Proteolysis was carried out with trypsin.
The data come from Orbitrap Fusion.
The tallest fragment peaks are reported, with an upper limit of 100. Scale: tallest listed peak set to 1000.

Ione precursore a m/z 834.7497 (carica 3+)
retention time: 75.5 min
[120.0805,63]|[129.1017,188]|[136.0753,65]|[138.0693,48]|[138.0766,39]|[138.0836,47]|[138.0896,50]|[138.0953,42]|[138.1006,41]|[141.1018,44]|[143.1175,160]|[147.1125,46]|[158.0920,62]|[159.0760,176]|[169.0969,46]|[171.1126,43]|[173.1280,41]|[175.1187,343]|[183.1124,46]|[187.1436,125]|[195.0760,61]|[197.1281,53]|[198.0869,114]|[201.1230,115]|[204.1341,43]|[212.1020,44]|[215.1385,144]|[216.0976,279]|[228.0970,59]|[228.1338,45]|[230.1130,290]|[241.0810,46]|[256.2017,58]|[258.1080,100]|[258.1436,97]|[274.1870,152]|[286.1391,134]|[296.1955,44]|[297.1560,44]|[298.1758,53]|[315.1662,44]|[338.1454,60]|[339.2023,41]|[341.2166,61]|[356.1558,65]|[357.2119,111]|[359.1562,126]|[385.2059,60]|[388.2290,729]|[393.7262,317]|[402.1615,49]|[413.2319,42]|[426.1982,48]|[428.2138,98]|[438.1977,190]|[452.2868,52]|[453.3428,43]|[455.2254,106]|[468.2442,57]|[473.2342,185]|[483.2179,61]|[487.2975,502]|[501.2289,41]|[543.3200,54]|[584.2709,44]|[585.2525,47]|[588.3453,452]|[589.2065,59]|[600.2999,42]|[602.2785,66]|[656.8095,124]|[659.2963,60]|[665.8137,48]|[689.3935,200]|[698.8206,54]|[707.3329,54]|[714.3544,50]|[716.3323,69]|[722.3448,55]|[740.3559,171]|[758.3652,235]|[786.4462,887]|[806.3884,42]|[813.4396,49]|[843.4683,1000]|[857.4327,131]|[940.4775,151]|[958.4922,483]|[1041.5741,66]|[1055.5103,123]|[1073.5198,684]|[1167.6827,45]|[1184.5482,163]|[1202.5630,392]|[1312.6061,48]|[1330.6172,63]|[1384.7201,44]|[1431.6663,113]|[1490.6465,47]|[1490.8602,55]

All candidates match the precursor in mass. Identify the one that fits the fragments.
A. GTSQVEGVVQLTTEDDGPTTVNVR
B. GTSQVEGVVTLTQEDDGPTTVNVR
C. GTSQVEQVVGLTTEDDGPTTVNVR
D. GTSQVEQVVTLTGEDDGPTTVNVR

B, which is GTSQVEGVVTLTQEDDGPTTVNVR.

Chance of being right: 0.99
Annotated peaks: 843.4683 = y8, 786.4462 = y7, 388.2290 = y3, 1073.5198 = y10, 487.2975 = y4, 588.3453 = y5, 1202.5630 = y11, 175.1187 = y1, 393.7262 = y7 2+, 230.1130 = internal TQ, 216.0976 = internal SQ, 758.3652 = b8, 689.3935 = y6, 473.2342 = b5, 159.0760 = b2, 740.3559 = b8-H2O, 1184.5482 = y11-H2O, 274.1870 = y2, 940.4775 = b10-H2O, 215.1385 = internal TL, 286.1391 = internal VEG, 857.4327 = b9, 359.1562 = internal TQE, 187.1436 = internal TL-CO, 656.8095 = y12-H2O 2+, 1055.5103 = y10-H2O, 201.1230 = internal VT, 198.0869 = internal SQ-H2O, 1431.6663 = y13, 357.2119 = internal GVVT, 455.2254 = b5-H2O, 258.1080 = internal QE, 716.3323 = y13 2+, 602.2785 = b6, 356.1558 = b4-H2O, 1330.6172 = y12, 158.0920 = y1-NH3, 659.2963 = b7, 385.2059 = internal VEGV, 228.0970 = b3-H2O, 707.3329 = y13-H2O 2+, 197.1281 = internal TL-H2O, 1312.6061 = y12-H2O, 665.8137 = y12 2+, 585.2525 = b6-NH3, 183.1124 = internal VT-H2O, 228.1338 = internal QV, 297.1560 = internal SQV-H2O, 315.1662 = internal SQV, 212.1020 = internal TQ-H2O, 584.2709 = b6-H2O, 413.2319 = y8-H2O 2+, 173.1280 = internal VT-CO